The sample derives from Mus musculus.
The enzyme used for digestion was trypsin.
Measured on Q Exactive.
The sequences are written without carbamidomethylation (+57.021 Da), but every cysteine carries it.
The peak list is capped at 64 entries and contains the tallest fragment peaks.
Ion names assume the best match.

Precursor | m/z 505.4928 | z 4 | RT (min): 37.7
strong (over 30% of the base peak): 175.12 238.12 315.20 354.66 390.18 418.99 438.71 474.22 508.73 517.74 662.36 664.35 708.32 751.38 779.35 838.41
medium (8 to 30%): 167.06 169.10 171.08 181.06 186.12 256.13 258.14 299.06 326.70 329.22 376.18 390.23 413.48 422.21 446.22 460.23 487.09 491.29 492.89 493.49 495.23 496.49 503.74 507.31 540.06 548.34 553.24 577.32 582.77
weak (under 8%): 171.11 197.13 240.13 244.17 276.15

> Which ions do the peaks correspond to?
b7 at 779.35, b9 2+ at 474.22, b7 2+ at 390.18, b10-H2O 2+ at 508.73, y7 at 751.38, b10 2+ at 517.74, y6 at 664.35, b8 2+ at 438.71, y8 at 838.41, b6 at 708.32, b6 2+ at 354.66, int. PAS-H2O at 238.12, y2-H2O at 258.14, y5 at 577.32, int. AP at 169.10, int. PAS at 256.13, y2 at 276.15, int. APA at 240.13

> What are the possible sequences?
- HNRDANAPASFSSSSTLEK (confidence 0.99)

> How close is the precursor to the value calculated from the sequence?
Referenced to the computed m/z of 505.4936, the error is -1.6 ppm.